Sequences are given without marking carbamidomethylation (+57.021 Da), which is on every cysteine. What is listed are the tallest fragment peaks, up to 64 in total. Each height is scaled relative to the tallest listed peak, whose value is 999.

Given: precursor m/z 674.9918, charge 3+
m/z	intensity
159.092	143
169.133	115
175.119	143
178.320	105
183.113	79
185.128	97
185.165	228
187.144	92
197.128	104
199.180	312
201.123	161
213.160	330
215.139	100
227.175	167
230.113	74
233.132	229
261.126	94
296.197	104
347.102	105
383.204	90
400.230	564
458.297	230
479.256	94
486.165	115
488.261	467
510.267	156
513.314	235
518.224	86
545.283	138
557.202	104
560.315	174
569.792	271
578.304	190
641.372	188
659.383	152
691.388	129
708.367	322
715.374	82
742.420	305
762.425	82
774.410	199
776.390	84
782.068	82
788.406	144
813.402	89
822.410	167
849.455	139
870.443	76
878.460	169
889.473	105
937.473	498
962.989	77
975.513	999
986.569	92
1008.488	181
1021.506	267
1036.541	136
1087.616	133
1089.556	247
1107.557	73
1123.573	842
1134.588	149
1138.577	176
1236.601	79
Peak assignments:
m/z 510.267: y4
m/z 708.367: y6
m/z 822.410: y7
m/z 1008.488: y8
m/z 1107.557: y9
m/z 1236.601: y10
m/z 1089.556: y9-H2O
m/z 545.283: y9-H2O++
m/z 486.165: b4-H2O
m/z 557.202: b5-H2O
m/z 201.123: a2
m/z 159.092: imm W
First choice: EVCDAVIEVWNPTPEHK (0.90)
Mods: only the fixed ones
Monoisotopic mass: 2021.9517 Da
Matched intensity: 16%
Bond coverage: 6 of 16
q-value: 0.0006
Probable co-eluting peptide: LTLGDSALGGAAFR/2 at m/z 674.87, with y1 175.119, b2 215.139, y6 578.304, y7 691.388, y8 762.425, y9 849.455, y11 1021.506, y12 1134.588

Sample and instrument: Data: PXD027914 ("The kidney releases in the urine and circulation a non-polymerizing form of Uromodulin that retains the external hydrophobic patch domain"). Sample details: organism: Homo sapiens; method: Orbitrap Fusion Lumos, trypsin digest, EThcD. Peptides were produced with trypsin as the protease. The spectra were recorded with HCD fragmentation.